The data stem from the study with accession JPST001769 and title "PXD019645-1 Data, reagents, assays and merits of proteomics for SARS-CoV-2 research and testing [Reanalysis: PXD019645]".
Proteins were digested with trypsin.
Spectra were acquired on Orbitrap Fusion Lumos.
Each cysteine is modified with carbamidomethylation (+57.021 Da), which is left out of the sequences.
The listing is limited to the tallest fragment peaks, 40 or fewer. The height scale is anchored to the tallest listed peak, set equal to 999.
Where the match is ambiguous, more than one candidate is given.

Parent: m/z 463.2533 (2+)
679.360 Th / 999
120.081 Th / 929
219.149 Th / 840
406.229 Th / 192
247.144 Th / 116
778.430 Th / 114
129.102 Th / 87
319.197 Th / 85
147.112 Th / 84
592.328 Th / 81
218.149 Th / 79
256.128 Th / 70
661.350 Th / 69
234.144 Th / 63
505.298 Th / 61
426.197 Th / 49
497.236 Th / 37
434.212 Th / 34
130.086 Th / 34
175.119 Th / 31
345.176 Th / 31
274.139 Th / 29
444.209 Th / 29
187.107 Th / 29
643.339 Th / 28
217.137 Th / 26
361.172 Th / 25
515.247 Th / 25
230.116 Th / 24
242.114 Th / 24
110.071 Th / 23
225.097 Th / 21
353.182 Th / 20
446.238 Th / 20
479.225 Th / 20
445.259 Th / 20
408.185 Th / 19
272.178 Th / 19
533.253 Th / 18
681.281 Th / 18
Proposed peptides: {"FVSSVSTAK": "99%"}
Mods: none
Theoretical neutral mass: 924.4916 Da
Precursor mass error: +0.4 ppm
Matched intensity: 87%
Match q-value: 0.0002
Stretches of unproven order: none
Fragment annotation: 120.08 [Imm-F], 129.10 [y1-H2O], 130.09 [y1-NH3], 147.11 [y1], 187.11 [internal-VS], 218.15 [y2], 219.15 [a2], 247.14 [b2], 256.13 [internal-VSS-H2O], 274.14 [internal-VSS], 319.20 [y3], 361.17 [internal-SSVS], 406.23 [y4], 505.30 [y5], 592.33 [y6], 661.35 [y7-H2O], 679.36 [y7], 778.43 [y8]